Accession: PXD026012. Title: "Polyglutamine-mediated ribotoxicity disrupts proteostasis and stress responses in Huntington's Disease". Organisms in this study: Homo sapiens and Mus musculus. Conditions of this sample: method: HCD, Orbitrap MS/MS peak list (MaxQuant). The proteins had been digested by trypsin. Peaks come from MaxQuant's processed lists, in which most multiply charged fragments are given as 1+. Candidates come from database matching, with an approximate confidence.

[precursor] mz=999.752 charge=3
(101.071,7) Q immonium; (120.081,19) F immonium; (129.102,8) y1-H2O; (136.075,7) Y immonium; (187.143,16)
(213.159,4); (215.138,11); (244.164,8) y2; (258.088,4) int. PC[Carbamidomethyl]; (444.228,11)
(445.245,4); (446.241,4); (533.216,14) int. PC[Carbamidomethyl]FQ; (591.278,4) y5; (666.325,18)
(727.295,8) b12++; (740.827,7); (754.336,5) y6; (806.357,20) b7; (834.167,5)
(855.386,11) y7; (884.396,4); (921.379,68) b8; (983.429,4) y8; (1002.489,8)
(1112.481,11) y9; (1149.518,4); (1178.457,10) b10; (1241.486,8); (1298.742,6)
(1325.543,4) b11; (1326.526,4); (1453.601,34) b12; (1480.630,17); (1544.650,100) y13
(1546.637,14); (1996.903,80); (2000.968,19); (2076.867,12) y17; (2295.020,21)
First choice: GSRDFGWDPC[Carbamidomethyl]FQPDGYEQTYAEM[Oxidation]PK (prob. 0.90)
Elemental formula: C132H181N33O44S2
Matched intensity: 58%
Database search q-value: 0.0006
Taxon: Mus musculus
Order not shown by the fragments: G1-W7, P9-C10, P13-Y16, A21-M23, P24-K25